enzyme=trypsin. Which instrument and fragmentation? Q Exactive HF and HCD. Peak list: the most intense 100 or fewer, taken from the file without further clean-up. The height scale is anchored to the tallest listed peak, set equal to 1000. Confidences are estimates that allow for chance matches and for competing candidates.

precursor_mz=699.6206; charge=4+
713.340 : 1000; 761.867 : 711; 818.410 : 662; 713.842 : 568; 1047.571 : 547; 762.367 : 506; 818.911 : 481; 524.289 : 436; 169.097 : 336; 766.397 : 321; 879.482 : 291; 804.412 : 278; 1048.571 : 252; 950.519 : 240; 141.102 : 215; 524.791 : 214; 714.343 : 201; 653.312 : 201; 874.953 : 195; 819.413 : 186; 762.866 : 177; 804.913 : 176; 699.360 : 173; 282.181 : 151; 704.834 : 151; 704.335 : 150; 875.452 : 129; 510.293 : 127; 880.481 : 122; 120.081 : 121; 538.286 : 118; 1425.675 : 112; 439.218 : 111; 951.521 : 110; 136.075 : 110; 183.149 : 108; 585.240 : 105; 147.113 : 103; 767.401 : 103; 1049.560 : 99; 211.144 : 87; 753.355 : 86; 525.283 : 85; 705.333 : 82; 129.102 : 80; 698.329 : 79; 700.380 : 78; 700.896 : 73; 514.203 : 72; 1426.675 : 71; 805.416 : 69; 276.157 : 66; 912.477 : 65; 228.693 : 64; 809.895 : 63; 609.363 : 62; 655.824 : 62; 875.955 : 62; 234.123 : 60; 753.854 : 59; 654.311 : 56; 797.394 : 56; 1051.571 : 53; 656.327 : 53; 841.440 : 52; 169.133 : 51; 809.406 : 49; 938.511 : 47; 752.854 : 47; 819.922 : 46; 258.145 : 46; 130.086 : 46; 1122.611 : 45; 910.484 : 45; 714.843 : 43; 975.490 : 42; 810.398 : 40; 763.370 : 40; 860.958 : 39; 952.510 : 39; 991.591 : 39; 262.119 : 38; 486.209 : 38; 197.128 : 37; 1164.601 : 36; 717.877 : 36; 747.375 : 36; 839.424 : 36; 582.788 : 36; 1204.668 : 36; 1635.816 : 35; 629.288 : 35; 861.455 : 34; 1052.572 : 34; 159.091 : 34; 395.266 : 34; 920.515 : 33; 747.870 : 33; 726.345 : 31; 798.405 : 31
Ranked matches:
1) NFDHALVLREDDPLLPAILDVYEK (0.99)
Intensity explained: 84%
Cleavages seen: 18 of 23
Measured neutral mass: 2794.453 Da
Order not fixed by the main ion series: N1-F2, D3-H4, L6-V7, R9-D11
What each peak is:
147.113	y1
276.157	y2
439.218	y3
538.286	y4
653.312	y5
766.397	y6
879.482	y7
950.519	y8
1047.571	y9
524.289	y9^2
262.119	b2
514.203	b4
585.240	b5
797.394	b7
910.484	b8
655.824	b11^2
1425.675	b12
713.340	b12^2
761.867	b13^2
1635.816	b14
818.410	b14^2
874.953	b15^2
129.102	y1-H2O
130.086	y1-NH3
258.145	y2-H2O
525.283	b9-NH3^2
704.335	b12-H2O^2
704.834	b12-NH3^2
753.355	b13-NH3^2
809.406	b14-H2O^2
809.895	b14-NH3^2
234.123	a2
486.209	a4
141.102	int(PA-CO)
169.097	int(PA)
183.149	int(PL-CO)
211.144	int(PL)
282.181	int(LPA)
395.266	int(LLPA)
510.293	int(PAILD)
609.363	int(PAILDV)
120.081	F immonium
136.075	Y immonium
524.791	y9^2 M+1
654.311	y5 M+1
656.327	b11^2 M+1
705.333	b12-NH3^2 M+1
713.842	b12^2 M+1
714.343	b12^2 M+2
714.843	b12^2 M+3
753.854	b13-NH3^2 M+1
762.367	b13^2 M+1
762.866	b13^2 M+2
763.370	b13^2 M+3
767.401	y6 M+1
810.398	b14-NH3^2 M+1
818.911	b14^2 M+1
819.413	b14^2 M+2
819.922	b14^2 M+3
875.452	b15^2 M+1
875.955	b15^2 M+2
880.481	y7 M+1
951.521	y8 M+1
1048.571	y9 M+1
1426.675	b12 M+1